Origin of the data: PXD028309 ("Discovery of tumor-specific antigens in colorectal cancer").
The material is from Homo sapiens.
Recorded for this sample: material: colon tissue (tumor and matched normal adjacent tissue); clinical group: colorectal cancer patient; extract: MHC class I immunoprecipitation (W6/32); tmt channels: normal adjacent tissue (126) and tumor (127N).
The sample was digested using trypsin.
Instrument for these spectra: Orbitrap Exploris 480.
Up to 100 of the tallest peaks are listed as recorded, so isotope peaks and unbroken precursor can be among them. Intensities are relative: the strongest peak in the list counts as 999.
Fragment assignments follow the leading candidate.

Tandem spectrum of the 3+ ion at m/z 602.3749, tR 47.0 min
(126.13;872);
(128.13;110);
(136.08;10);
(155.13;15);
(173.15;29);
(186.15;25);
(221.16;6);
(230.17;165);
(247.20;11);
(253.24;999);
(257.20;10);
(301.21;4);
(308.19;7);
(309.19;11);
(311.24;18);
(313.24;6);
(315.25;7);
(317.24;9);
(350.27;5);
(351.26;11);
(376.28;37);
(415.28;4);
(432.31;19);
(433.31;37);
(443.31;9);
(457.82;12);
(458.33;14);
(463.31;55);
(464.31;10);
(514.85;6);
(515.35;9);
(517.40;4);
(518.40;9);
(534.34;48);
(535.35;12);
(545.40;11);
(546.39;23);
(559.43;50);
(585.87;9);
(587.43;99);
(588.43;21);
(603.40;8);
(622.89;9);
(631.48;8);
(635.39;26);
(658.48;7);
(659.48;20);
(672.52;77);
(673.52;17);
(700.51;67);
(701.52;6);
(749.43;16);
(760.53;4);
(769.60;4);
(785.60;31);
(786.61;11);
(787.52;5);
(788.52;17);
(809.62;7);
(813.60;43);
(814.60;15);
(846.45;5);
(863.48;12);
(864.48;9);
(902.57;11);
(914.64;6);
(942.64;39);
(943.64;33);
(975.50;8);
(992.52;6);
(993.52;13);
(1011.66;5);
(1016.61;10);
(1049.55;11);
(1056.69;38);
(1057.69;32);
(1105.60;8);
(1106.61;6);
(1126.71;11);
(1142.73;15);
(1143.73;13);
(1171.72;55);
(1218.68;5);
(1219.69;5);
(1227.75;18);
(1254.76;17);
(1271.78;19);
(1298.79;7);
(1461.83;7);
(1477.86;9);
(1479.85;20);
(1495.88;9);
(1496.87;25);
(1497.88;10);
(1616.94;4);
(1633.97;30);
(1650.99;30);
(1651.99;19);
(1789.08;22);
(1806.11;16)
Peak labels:
- 376.28: y(1)+ +K(tmt)
- 463.31: y(2)+ +S
- 534.34: y(3)+ +A
- 635.39: y(4)+ +T
- 749.43: y(5)+ +N
- 863.48: y(6)+ +N
- 992.52: y(7)+ +E
- 1105.60: y(8)+ +I
- 1218.68: y(9)+ +I
- 587.43: b(1)+ +(tmt)-K(tmt)
- 700.51: b(2)+ +I
- 813.60: b(3)+ +I
- 942.64: b(4)+ +E
- 1056.69: b(5)+ +N
- 585.87: b(6)++ +N
- 1271.78: b(7)+ +T
- 846.45: y(6)-NH3+
- 559.43: a(1)+
- 672.52: a(2)+
- 785.60: a(3)+
- 914.64: a(4)+
- 230.17: tag ion
- 126.13: reporter
- 128.13: reporter
- 464.31: y(2)+ isotope
- 535.35: y(3)+ isotope
- 588.43: b(1)+ isotope
- 673.52: a(2)+ isotope
- 701.52: b(2)+ isotope
- 786.61: a(3)+ isotope
- 814.60: b(3)+ isotope
- 864.48: y(6)+ isotope
- 943.64: b(4)+ isotope
- 1057.69: b(5)+ isotope
- 1106.61: y(8)+ isotope
- 1219.69: y(9)+ isotope
Proposed peptides:
1. (tmt)-K(tmt)IIENNTASK(tmt) (prob. 99%)
Modified residues: a TMT 6/10/11-plex tag on the N-terminus, a TMT 6/10/11-plex tag on K1 and a TMT 6/10/11-plex tag on K10; Elemental formula: C71[13C]12H144N17[15N]3O23; Monoisotopic mass: 1804.1027 Da; Precursor error: +0.1 ppm; Explained intensity: 53%; Bonds covered: 9 of 9; Cleavage: one end was not made by the enzyme